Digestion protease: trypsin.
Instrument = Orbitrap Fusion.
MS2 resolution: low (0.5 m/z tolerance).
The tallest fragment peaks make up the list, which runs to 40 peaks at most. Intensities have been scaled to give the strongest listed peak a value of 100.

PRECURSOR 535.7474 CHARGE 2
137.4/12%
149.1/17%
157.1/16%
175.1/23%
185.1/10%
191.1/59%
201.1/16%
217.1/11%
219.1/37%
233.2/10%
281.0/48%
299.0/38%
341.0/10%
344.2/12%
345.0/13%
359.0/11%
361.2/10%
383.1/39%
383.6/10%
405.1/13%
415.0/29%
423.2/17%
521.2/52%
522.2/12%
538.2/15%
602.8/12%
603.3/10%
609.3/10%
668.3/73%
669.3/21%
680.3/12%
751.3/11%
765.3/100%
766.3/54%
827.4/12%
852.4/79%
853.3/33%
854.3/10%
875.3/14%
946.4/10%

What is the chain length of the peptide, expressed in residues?
Peptide length = 8 residues.

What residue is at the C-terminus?
Arginine, i.e. R.

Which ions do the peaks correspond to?
y1 +R = 175.1, y2 +W = 361.2, y3 +C[+57.0215] = 521.2, y4 +F = 668.3, y5 +P = 765.3, y5^2 = 383.1, y6 +S = 852.4, b2 +AF = 219.1, y1-H2O = 157.1, y2-NH3 = 344.2, b2-H2O = 201.1, a2 = 191.1, y3+i = 522.2, y4+i = 669.3, y5+i = 766.3, y6+i = 853.3

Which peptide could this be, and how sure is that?
* AFSPFC[+57.0215]WR | secure, 99%